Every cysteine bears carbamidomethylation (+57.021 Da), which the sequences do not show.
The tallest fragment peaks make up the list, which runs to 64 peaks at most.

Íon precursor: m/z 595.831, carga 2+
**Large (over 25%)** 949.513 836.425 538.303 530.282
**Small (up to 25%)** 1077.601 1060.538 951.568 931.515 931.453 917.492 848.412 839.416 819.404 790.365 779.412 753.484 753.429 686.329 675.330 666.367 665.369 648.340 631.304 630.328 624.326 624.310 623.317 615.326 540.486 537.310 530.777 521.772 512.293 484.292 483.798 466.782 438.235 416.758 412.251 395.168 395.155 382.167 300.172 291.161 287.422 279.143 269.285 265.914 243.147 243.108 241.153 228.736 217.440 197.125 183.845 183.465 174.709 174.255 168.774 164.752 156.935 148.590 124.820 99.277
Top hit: IQIGNQVFSGK (99%)
Modifications: none
Chemical formula: C53H87N15O16
Calculated monoisotopic mass: 1189.6455 Da
Backbone bonds with an ion: 7 of 10
Measured neutral mass: 1189.647 Da
Identified fragments: 949.513: y(9), 530.282: y(10)-H2O 2+, 836.425: y(8), 438.235: y(4), 753.429: b(7), 291.161: y(3), 931.515: y(9)-H2O, 412.251: b(4), 648.340: y(6)-NH3, 1060.538: y(10)-NH3, 665.369: y(6), 243.108: internal-NQ, 537.310: y(5), 530.777: y(10)-NH3 2+, 819.404: y(8)-NH3, 779.412: y(7)

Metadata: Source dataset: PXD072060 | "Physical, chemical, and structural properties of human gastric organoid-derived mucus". The study's record names Homo sapiens and Sus scrofa domesticus. The study tests whether human gastric organoids grown as monolayers at the air-liquid interface produce mucus (bioengineered gastric mucus) resembling native gastric mucus. Proteomics compares bioengineered mucus with native gastric mucus samples and a porcine gastric mucus/mucin sample. The peptides come from proteins digested with trypsin. For these measurements the instrument was Bruker Daltonics timsTOF series.